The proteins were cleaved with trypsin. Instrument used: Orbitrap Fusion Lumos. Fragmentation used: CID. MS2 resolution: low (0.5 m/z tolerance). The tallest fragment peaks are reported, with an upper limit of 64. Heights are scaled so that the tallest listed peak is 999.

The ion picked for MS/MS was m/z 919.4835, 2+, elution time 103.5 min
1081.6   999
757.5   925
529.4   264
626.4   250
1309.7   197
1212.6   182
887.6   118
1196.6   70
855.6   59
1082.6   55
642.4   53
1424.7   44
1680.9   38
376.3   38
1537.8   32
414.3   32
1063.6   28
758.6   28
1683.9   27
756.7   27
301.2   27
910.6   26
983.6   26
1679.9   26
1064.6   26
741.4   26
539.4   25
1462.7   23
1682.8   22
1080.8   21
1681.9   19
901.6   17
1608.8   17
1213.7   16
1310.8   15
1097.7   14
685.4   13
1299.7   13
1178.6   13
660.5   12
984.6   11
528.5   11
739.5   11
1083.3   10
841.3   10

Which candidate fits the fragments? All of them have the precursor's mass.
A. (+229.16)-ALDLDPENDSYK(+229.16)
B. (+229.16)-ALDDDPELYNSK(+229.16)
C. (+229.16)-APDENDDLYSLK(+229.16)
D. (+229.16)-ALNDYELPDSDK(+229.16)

(+229.16)-ALDLDPENDSYK(+229.16), choice A. b and y ions with a match: 20 for A, 8 for B, 9 for C and 8 for D.

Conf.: very high, 99%
Explained peaks:
m/z 301.2: b1+
m/z 376.3: y1+
m/z 414.3: b2+
m/z 529.4: b3+
m/z 539.4: y2+
m/z 626.4: y3+
m/z 642.4: b4+
m/z 739.5: b5-H2O+
m/z 741.4: y4+
m/z 757.5: b5+
m/z 758.6: b5+ 13C
m/z 855.6: y5+
m/z 910.6: p-H2O++
m/z 983.6: b7+
m/z 1063.6: y7-H2O+
m/z 1081.6: y7+
m/z 1082.6: y7+ 13C
m/z 1097.7: b8+
m/z 1178.6: y8-H2O+
m/z 1196.6: y8+
m/z 1212.6: b9+
m/z 1213.7: b9+ 13C
m/z 1299.7: b10+
m/z 1309.7: y9+
m/z 1310.8: y9+ 13C
m/z 1424.7: y10+
m/z 1462.7: b11+
m/z 1537.8: y11+